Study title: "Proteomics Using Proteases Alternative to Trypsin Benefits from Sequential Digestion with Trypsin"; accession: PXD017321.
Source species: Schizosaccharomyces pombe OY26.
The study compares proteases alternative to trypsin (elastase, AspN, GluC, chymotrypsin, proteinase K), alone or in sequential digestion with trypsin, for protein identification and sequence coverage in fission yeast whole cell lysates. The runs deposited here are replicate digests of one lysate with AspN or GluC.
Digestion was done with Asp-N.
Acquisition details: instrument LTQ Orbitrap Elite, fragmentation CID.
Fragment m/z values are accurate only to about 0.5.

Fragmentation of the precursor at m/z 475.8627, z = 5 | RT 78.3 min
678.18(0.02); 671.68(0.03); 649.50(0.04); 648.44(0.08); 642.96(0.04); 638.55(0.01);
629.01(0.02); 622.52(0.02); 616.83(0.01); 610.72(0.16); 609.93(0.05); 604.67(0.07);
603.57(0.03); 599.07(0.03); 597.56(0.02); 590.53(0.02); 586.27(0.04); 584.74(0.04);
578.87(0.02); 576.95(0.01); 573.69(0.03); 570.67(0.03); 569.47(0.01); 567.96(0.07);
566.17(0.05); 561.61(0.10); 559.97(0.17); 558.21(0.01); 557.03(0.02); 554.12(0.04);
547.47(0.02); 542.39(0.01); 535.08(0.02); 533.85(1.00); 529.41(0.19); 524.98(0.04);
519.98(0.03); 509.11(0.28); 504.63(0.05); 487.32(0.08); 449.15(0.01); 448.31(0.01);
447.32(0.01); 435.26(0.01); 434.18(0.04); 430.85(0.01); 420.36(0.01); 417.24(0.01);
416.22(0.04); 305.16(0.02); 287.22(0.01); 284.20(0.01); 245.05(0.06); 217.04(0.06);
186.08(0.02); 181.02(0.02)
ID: DEVSHMPLRLLPRGVQLEGKT
Probability correct: 0.99
Elemental formula: C103H175N31O31S | Bond coverage: 5 of 20 | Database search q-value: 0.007
Peak labels: y3 = 305.16 | y4 = 434.18 | y15 3+ = 559.97 | b2 = 245.05 | b16 3+ = 610.72 | b17 3+ = 648.44 | y5-H2O = 529.41 | a2 = 217.04 | y4 iso1 = 435.26